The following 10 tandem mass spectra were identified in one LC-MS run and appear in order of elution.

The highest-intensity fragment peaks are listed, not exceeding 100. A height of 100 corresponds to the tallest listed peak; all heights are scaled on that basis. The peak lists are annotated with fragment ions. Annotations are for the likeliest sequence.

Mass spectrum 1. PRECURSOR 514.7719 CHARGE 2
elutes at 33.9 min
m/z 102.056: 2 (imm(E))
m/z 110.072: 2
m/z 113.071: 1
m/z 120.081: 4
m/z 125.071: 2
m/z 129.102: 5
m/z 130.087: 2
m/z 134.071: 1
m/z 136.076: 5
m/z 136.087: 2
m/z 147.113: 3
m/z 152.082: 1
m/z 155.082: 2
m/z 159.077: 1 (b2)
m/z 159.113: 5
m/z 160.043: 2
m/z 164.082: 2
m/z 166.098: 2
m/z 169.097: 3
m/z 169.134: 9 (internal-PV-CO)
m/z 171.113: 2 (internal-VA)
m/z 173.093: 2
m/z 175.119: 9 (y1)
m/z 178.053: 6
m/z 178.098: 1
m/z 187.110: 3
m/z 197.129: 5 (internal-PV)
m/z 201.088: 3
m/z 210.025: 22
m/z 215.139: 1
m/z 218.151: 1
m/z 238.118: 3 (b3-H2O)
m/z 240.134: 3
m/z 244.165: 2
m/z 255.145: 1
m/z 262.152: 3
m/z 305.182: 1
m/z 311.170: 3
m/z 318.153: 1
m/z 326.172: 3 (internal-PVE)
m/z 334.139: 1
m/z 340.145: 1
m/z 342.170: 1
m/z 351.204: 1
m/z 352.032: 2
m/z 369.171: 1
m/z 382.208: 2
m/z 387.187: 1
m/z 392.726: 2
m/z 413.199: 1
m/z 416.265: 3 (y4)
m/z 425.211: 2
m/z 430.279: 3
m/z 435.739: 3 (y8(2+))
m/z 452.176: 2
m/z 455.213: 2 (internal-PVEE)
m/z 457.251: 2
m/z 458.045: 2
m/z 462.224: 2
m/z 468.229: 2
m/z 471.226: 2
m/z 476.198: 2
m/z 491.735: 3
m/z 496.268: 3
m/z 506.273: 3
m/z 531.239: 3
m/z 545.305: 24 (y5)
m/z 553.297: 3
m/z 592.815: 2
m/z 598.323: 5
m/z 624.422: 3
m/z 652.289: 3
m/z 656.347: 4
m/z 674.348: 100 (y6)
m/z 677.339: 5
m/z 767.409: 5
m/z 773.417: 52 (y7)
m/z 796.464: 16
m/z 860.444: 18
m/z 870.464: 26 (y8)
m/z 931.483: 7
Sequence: GTPVEEVAAR
ID confidence: 99%
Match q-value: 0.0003

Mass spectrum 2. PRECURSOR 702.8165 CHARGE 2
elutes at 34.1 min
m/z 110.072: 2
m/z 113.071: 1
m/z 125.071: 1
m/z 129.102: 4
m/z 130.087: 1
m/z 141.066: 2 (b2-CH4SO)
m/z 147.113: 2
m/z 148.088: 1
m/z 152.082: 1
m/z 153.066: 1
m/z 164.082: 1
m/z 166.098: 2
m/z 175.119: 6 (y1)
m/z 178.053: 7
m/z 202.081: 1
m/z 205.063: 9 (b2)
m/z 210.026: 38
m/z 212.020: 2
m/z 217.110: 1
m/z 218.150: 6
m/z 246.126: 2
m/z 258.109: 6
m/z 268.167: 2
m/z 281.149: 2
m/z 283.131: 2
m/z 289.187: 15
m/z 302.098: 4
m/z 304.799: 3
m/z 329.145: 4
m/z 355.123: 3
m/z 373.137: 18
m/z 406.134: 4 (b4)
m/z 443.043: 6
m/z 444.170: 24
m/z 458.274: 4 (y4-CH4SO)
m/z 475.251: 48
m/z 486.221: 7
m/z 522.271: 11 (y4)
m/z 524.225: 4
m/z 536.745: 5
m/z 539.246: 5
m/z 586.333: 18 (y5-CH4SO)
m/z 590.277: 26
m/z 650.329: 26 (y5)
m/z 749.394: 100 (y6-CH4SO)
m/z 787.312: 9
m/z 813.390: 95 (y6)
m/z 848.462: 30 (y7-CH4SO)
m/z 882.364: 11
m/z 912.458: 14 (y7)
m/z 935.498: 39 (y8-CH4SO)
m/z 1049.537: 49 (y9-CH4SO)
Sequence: M[Oxidation]GSNSVYQSM[Oxidation]LR
ID confidence: 99%
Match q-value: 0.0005

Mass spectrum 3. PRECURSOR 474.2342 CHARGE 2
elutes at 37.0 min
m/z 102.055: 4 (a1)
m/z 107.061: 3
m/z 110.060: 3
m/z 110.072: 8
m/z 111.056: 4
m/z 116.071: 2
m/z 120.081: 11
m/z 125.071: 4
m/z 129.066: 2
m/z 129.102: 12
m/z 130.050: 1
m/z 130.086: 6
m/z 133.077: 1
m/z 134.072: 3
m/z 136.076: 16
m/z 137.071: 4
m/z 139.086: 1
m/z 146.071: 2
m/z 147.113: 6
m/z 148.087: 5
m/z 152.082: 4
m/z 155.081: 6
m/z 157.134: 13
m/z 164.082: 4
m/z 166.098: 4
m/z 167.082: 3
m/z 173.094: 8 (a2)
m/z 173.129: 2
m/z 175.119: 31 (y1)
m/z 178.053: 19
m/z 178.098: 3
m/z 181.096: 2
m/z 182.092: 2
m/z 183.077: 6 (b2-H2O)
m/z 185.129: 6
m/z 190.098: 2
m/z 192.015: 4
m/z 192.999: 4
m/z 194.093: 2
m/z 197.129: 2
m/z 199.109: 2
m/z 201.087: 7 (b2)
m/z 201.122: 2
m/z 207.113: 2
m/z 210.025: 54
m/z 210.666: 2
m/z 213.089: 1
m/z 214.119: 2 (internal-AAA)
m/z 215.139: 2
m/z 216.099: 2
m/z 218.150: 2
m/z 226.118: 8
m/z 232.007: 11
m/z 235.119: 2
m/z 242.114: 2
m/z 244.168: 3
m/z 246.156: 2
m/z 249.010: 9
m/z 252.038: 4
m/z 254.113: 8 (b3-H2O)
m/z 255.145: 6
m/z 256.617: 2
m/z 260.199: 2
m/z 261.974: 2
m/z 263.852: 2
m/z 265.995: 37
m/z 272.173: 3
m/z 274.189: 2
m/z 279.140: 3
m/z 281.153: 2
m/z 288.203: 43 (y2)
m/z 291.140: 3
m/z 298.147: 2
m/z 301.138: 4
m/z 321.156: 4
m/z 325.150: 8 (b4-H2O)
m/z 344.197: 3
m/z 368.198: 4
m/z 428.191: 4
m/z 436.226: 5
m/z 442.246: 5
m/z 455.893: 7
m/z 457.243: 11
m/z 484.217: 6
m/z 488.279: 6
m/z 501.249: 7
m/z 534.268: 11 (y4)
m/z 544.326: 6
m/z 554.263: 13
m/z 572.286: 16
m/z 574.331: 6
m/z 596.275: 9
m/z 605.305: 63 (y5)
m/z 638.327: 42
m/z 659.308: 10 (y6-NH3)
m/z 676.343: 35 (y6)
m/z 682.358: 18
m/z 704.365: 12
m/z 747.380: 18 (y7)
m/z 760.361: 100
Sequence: EAAAAMDLR
ID confidence: 99%
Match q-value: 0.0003

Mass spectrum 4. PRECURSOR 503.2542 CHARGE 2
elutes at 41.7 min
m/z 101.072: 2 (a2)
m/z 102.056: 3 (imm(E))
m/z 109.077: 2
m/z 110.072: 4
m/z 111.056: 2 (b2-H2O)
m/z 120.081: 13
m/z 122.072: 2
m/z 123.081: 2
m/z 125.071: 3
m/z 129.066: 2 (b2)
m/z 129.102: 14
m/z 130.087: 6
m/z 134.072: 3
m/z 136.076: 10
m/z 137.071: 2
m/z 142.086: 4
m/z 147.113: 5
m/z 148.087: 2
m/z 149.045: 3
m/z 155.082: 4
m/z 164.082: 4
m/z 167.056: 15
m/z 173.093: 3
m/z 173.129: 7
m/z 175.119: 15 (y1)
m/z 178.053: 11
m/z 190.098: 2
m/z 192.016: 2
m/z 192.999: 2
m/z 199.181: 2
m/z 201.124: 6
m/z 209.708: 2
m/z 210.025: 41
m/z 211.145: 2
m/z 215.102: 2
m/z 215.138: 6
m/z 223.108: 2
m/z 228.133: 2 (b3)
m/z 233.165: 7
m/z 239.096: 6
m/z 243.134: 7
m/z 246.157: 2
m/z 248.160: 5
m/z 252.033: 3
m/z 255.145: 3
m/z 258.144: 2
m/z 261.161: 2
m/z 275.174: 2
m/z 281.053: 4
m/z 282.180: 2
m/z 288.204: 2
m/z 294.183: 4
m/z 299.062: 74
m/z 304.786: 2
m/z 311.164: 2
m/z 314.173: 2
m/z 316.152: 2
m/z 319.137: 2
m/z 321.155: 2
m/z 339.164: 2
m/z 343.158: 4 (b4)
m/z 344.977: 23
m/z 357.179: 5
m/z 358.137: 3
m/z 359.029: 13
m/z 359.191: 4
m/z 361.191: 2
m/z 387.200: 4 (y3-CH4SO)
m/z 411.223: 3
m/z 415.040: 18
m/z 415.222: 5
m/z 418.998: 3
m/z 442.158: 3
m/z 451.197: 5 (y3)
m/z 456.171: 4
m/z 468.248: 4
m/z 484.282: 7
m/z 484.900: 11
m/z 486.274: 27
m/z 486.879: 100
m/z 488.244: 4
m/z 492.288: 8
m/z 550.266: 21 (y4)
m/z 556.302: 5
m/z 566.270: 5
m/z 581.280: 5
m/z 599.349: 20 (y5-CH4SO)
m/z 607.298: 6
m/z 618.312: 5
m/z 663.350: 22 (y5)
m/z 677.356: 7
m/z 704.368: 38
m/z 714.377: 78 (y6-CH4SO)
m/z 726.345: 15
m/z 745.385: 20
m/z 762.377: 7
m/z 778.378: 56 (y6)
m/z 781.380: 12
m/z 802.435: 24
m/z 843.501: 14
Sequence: AGVDLVM[Oxidation]ER
ID confidence: 90%
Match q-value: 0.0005

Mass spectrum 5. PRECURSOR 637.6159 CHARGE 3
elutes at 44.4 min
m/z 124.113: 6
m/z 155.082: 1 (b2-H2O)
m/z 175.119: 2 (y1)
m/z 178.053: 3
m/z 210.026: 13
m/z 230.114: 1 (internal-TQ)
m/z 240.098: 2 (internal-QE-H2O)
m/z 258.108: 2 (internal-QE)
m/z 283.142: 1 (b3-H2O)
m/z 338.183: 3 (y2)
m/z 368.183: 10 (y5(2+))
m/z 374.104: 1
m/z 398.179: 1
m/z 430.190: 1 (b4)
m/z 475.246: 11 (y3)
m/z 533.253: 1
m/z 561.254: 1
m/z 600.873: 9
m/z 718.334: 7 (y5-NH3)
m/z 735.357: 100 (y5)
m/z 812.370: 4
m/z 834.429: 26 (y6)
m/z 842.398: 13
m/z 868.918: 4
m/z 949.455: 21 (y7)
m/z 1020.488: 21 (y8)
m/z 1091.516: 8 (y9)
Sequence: ATQEQM[Oxidation]DAADVPYHYR
ID confidence: 99%
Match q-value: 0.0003

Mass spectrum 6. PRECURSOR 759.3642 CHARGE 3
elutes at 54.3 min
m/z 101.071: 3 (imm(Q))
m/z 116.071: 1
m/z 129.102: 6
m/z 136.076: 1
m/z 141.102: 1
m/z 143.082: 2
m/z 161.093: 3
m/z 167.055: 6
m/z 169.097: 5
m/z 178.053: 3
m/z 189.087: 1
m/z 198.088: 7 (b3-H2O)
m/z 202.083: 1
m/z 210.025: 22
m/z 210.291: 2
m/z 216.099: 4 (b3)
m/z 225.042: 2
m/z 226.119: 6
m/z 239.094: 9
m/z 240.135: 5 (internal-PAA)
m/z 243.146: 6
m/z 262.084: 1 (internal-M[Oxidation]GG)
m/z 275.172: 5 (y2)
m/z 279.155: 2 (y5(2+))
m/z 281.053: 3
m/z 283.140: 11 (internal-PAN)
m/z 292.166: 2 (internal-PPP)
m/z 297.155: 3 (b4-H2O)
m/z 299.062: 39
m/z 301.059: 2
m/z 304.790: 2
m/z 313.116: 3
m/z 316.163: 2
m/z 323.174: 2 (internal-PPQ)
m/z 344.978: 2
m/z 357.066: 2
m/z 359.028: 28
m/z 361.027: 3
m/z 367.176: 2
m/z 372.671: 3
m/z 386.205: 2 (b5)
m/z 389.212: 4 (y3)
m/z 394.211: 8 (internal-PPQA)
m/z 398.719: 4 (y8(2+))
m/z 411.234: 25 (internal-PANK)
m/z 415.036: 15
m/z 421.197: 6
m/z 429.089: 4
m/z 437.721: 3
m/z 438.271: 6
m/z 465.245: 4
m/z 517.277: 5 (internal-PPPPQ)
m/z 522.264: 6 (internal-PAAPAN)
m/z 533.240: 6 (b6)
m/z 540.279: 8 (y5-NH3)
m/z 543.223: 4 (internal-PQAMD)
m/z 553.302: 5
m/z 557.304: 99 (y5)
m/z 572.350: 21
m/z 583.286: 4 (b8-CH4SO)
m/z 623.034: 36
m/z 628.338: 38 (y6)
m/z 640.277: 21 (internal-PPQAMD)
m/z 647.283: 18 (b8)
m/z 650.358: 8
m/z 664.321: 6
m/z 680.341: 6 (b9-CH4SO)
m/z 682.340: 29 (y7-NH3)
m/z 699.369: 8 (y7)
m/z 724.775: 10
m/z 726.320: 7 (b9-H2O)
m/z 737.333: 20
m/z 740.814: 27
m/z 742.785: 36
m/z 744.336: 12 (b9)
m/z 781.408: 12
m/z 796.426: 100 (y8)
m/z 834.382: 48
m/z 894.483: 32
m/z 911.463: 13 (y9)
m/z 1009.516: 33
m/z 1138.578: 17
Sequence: GSAVAM[Oxidation]GGPPPPQAMDPAAPANKQ
ID confidence: 99%
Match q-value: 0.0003
Probably mixed in: TSQNSELNNM[Oxidation]QDLVEDYKK [z=3] - b2 189.087, y3 438.271, y4 553.302, y6 781.408, y8 1009.516

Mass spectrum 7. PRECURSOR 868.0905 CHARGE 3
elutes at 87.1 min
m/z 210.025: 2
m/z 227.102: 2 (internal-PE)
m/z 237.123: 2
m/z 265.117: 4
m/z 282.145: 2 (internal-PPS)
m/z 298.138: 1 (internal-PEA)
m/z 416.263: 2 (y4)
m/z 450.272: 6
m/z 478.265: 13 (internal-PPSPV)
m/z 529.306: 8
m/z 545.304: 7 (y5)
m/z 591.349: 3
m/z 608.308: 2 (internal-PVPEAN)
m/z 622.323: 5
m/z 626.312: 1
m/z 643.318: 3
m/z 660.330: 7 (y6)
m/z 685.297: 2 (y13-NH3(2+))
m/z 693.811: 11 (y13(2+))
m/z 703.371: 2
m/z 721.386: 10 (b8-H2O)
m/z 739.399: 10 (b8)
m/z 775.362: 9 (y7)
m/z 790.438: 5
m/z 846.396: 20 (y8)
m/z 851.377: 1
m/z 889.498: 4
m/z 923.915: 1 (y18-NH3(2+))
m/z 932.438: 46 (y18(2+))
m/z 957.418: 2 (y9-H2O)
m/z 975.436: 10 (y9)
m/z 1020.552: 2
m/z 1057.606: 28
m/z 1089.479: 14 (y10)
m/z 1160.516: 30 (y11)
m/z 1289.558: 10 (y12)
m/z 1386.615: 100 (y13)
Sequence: VTIEGPAAPPSPVPEANEADDEAVAR
ID confidence: 90%
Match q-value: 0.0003

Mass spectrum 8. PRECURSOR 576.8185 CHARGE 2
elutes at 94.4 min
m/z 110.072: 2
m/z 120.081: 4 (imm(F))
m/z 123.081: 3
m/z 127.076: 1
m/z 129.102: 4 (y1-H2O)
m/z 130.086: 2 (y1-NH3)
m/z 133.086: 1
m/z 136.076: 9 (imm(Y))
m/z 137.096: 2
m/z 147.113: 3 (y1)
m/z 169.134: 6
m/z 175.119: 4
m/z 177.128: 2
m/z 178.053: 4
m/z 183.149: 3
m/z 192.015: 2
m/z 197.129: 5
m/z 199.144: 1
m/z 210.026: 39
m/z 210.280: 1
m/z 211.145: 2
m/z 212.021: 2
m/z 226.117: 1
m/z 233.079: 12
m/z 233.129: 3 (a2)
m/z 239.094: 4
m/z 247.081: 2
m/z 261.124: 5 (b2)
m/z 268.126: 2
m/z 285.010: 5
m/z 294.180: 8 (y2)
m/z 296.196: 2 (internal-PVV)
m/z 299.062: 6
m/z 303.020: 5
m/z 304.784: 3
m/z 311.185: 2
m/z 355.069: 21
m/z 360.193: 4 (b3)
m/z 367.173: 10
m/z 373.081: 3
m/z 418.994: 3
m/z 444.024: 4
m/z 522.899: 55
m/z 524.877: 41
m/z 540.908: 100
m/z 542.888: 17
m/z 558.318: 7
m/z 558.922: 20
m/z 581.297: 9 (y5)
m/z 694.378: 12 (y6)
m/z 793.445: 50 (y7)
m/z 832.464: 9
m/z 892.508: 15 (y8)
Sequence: YPVVLSAEFK
ID confidence: 99%
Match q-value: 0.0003

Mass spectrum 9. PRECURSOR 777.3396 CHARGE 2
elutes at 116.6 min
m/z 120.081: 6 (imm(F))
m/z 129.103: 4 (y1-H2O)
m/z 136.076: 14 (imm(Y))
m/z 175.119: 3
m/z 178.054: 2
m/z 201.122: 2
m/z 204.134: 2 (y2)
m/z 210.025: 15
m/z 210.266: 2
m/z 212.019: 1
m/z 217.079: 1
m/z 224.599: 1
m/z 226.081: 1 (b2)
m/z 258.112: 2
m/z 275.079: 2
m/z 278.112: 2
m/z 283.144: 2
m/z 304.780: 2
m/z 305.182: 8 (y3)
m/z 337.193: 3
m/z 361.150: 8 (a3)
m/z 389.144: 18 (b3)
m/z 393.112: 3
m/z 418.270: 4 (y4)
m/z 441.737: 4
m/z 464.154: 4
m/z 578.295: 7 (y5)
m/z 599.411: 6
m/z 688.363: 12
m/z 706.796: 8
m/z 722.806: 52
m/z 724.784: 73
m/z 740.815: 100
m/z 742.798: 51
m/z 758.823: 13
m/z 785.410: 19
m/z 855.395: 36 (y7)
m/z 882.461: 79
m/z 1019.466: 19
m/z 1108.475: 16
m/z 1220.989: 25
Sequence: [Gln->pyro-Glu]-QNYFYYNC[Carbamidomethyl]LTGK
ID confidence: 99%
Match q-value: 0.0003

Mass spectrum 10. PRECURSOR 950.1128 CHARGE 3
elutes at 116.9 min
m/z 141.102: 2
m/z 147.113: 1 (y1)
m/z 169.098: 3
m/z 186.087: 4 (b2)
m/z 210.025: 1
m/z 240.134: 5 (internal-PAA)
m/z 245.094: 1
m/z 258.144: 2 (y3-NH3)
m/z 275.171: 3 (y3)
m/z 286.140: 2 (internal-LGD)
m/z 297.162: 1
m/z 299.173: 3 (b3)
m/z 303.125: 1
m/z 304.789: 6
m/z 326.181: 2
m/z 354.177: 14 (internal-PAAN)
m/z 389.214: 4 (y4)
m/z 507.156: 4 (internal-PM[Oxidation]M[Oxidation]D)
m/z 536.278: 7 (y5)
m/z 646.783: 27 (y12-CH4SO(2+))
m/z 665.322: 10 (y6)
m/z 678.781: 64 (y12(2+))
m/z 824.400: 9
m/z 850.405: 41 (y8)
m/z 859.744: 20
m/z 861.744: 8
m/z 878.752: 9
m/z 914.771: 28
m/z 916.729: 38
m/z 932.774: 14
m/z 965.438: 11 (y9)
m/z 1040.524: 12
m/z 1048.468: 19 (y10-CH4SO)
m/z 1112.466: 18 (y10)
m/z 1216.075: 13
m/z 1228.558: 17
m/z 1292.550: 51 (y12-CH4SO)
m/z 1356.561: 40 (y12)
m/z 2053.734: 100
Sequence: ANLGDLSGLAAGVPAANPM[Oxidation]M[Oxidation]DGQEFNGAK
ID confidence: 90%
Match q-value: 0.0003

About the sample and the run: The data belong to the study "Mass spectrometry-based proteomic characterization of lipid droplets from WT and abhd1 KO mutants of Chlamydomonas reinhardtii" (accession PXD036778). The biological material was derived from Chlamydomonas reinhardtii. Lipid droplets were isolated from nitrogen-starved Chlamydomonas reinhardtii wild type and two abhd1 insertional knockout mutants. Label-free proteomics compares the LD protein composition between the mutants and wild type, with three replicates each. Sample conditions: material: isolated lipid droplets; treatment: nitrogen starvation; genotype: abhd1-2 knockout. Digestion: trypsin. Analysis was carried out on Q Exactive HF.